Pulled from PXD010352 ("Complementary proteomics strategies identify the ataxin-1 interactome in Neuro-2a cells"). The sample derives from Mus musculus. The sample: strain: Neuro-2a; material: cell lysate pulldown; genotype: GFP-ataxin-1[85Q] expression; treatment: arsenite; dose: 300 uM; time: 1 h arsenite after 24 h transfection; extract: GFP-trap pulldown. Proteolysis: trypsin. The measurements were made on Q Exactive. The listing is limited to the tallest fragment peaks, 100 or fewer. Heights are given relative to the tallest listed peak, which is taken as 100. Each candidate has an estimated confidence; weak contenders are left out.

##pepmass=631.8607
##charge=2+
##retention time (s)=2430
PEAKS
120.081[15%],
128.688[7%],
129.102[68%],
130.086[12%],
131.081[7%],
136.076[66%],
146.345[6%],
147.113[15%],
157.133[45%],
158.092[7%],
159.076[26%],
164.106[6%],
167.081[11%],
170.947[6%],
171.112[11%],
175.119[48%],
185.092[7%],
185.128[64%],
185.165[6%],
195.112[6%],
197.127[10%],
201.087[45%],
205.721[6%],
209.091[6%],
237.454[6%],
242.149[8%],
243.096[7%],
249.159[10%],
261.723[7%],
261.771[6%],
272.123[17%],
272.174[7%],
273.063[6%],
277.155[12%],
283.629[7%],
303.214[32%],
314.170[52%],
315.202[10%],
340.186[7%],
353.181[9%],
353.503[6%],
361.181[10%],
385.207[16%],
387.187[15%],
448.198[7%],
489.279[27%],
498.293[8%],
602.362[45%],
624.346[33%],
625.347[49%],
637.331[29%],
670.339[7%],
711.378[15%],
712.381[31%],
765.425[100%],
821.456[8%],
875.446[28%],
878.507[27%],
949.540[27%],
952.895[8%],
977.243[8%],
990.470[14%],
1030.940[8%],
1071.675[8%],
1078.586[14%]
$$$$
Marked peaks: 765.43 (y6) | 129.10 (y1-H2O) | 136.08 (Imm-Y) | 185.13 (b2) | 314.17 (b3) | 157.13 (a2) | 201.09 (internal AE) | 602.36 (y5) | 303.21 (y2) | 489.28 (y4) | 878.51 (y7) | 949.54 (y8) | 272.12 (internal AEA) | 385.21 (b4) | 147.11 (y1) | 1078.59 (y9) | 277.16 (internal LY) | 130.09 (y1-NH3) | 249.16 (internal LY-CO) | 498.29 (b5)
Likeliest peptide: LAEALYIADRK
Probability correct: 0.99
Alternatives: none in contention
Molecular formula: C57H95N15O17 | Calculated monoisotopic mass: 1261.7030 Da | Error: +3.0 ppm | Share of listed intensity explained: 56% | Backbone bonds with an ion: 8 of 10 | Protein: SNW domain-containing protein 1 (Snw1, Q9CSN1) | Position in protein: 287-297 | Protein's organism: Mus musculus | Neutral mass: 1261.707 Da | Stretches of unproven order: L1-A2, A8-D9